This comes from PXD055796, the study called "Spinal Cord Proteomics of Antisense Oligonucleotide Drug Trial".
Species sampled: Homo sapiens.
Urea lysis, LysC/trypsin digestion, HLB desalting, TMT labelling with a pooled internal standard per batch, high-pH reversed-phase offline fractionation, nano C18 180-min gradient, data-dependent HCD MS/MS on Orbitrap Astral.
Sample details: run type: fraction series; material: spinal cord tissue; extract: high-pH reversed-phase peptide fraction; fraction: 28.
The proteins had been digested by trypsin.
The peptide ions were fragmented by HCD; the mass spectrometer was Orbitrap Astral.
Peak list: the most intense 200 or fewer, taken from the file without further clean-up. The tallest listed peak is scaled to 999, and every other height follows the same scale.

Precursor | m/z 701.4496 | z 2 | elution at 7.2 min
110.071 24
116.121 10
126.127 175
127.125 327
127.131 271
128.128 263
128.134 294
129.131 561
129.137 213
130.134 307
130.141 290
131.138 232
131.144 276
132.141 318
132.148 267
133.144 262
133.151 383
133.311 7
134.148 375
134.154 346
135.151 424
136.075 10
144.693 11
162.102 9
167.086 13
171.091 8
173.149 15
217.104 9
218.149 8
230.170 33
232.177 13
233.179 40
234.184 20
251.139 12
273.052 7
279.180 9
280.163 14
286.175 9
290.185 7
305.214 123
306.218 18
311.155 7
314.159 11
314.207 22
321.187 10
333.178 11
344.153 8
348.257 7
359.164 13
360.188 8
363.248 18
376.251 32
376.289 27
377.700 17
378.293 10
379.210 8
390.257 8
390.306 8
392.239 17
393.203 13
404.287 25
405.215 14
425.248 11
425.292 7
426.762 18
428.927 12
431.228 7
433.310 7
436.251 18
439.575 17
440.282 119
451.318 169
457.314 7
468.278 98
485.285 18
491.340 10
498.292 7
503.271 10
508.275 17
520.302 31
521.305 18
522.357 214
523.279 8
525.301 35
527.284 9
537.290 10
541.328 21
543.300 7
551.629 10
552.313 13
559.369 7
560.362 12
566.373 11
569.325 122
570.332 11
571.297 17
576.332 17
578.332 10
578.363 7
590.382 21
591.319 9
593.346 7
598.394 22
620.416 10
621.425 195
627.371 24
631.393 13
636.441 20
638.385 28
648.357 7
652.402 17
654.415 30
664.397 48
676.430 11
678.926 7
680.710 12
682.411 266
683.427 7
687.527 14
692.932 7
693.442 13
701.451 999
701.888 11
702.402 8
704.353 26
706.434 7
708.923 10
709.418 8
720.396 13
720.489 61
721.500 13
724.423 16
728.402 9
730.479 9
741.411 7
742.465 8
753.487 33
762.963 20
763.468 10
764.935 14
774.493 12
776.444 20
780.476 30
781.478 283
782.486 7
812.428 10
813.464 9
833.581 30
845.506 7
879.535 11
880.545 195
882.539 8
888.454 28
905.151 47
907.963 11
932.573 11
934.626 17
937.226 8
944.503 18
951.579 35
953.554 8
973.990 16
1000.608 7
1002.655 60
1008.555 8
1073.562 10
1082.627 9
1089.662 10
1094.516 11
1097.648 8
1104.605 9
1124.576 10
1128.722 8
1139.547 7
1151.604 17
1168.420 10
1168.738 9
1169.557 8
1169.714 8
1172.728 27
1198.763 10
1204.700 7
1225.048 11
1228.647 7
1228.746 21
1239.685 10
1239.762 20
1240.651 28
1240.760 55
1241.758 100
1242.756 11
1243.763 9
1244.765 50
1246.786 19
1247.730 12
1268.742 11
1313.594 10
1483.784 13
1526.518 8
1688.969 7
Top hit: (tmtpro)-YTLVVAK(tmtpro)
Match probability: 99%
Modified residues: a TMTpro tag on the N-terminus and a TMTpro tag on K7
Theoretical neutral mass: 1400.8888 Da
Explained intensity: 79%
Bonds covered: 6 of 6
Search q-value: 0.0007
Residues whose order the peaks leave open: none
Annotation:
mz,ion
701.451,p++
129.131,reporter
135.151,reporter
133.151,reporter
134.148,reporter
134.154,reporter
127.125,reporter
132.141,reporter
130.134,reporter
128.134,reporter
130.141,reporter
781.478,b4
131.144,reporter
127.131,reporter
132.148,reporter
682.411,b3
128.128,reporter
133.144,reporter
131.138,reporter
522.357,y2
129.137,reporter
880.545,b5
621.425,y3
126.127,reporter
451.318,y1
305.214,whole tag
569.325,b2
440.282,a1
468.278,b1
720.489,y4
664.397,b3-H2O
951.579,b6
753.487,a4
654.415,a3
833.581,y5
314.207,internal-TLV
541.328,a2
306.218,whole tag 13C
934.626,y6
570.332,b2 13C
136.075,imm Y
782.486,b4 13C
692.932,p-NH3++
433.310,y1-H2O